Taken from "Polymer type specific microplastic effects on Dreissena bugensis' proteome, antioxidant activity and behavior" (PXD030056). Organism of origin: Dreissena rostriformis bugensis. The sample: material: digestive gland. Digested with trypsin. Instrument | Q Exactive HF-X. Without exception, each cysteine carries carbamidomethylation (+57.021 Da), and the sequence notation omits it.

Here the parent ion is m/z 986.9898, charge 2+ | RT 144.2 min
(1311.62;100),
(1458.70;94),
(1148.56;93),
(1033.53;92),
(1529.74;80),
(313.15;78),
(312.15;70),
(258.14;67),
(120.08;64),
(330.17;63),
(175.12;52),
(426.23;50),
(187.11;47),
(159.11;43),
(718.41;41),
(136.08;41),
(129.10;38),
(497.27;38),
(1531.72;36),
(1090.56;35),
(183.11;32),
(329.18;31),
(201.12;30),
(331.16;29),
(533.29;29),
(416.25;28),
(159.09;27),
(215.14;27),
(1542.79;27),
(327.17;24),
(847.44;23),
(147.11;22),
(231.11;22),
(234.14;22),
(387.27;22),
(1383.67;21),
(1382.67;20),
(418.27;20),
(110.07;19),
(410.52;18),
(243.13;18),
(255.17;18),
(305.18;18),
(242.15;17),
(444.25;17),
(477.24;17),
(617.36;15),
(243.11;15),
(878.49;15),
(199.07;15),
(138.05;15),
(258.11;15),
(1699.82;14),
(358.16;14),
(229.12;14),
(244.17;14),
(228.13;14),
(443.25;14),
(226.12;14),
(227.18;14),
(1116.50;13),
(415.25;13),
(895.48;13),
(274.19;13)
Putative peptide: no confident match